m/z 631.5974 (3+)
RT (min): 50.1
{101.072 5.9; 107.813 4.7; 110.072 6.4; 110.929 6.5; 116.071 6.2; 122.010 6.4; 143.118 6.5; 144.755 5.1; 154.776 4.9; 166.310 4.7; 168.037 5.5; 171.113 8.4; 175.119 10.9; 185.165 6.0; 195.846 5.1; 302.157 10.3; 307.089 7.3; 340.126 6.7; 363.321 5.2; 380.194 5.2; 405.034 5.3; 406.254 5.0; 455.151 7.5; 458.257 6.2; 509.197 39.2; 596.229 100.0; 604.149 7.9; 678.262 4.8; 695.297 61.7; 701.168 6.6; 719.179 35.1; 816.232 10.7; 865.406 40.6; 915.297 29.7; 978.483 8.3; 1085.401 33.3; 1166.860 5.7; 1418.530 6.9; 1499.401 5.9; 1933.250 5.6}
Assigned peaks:
101.07,immonium Q
110.07,immonium H
122.01,a1
143.12,internal-LG-CO
171.11,internal-LG
175.12,y1
307.09,y2-NH3
340.13,internal-DSH
455.15,internal-DSHD
509.20,y4
596.23,y5
604.15,b5
695.30,y6
701.17,b6-H2O
719.18,b6
816.23,b7
865.41,y8
915.30,b8
978.48,y9
1085.40,b10
Top hit: C(mmts)DSHDDPVLGLVSGQC(mmts)R (0.99)
Mods: methylthio (MMTS) blocking on C1 and methylthio (MMTS) blocking on C16 | Elemental formula: C74H121N23O27S4 | Monoisotopic mass: 1891.7685 Da | Bond coverage: 10 of 16 | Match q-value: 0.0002 | Protein match: Laminin subunit beta-2 (Lamb2, Q61292) | Order not fixed by the main ion series: C1-D5, G14-C16

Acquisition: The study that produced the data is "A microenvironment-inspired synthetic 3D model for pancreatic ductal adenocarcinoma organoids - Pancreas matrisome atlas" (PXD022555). The sample material stems from Mus musculus. Experimental condition: strain: C57BL/6; material: pancreas; health: normal; extract: extracellular matrix proteins. Digest: trypsin. For these measurements the instrument was Q Exactive HF-X.